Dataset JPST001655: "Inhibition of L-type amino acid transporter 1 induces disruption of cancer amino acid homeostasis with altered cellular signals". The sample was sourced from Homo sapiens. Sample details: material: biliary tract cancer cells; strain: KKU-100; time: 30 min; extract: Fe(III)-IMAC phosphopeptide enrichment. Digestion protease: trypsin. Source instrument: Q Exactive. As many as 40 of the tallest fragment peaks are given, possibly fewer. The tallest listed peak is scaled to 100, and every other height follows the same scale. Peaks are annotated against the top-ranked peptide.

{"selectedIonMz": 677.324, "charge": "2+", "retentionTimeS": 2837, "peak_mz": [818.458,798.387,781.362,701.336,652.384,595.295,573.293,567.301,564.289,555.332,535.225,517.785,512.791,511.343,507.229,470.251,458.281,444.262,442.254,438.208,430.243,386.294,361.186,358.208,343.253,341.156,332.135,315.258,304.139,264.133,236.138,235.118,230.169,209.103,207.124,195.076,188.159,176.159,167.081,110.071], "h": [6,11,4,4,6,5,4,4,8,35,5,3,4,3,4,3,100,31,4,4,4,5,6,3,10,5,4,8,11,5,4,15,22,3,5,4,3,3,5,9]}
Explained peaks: 341.156 is y3 +HAN | 438.208 is y4 +P | 343.253 is b1 +(tmt)-L | 458.281 is b2 +D | 555.332 is b3 +P | 652.384 is b4 +P | 507.229 is y5-H3PO4 | 701.336 is y7-H3PO4 | 798.387 is y8-H3PO4 | 818.458 is b6-H3PO4 | 315.258 is a1 | 207.124 is PH-CO internal | 209.103 is HA internal | 235.118 is PH internal | 110.071 is immonium H | 230.169 is whole tag
Proposed peptides: {"(tmt)-LDPPPS(ph)PHAN": "99%"}
Cleavages seen: 6 of 9
Protein match: Arf-GAP with GTPase, ANK repeat and PH domain-containing protein 1 (AGAP1, Q9UPQ3)
Organism: Homo sapiens
Termini: one end was not made by the enzyme
Residues the ladder does not order: P5-S6, H8-N10